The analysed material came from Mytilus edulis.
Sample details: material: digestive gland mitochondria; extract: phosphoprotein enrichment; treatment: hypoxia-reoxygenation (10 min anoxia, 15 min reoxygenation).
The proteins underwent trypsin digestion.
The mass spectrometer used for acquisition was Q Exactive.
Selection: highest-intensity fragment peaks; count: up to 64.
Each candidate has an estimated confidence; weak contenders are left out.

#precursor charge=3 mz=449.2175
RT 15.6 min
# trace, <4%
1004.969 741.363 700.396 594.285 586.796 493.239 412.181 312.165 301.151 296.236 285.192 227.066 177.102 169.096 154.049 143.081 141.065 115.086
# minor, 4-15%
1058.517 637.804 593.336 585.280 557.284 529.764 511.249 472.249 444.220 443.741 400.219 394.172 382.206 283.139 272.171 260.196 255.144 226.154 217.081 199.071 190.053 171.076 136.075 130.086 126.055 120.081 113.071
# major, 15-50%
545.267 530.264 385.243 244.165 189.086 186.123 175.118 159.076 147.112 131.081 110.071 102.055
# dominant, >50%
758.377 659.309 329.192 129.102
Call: ASEDGKVNTDGPR, probability 99%
Calculated monoisotopic mass: 1344.6270 Da; Share of listed intensity explained: 57%; Bond coverage: 12 of 12; Protein match: Synaptosomal-associated protein (MEDL_64888, A0A8S3VAL0); Position in protein: 96-108; Taxon: Mytilus edulis; Neutral mass: 1344.631 Da
Peak annotations: imm. E (102.055) | a2 (131.081) | b2-18 (141.065) | b2 (159.076) | y1 (175.118) | int(GK) (186.123) | int(SE-28) (189.086) | int(SE-18) (199.071) | int(SE) (217.081) | y2-17 (255.144) | y2 (272.171) | int(GKV) (285.192) | int(DGK) (301.151) | y3-17 (312.165) | y3 (329.192) | int(DGKV) (400.219) | y8^2+ (443.741) | y4 (444.220) | y9^2+ (472.249) | y10^2+ (529.764) | y10^2+ M+1 (530.264) | y5 (545.267) | y11-18^2+ (585.280) | y11^2+ (594.285) | y12^2+ (637.804) | y6 (659.309) | y7 (758.377) | y10 (1058.517)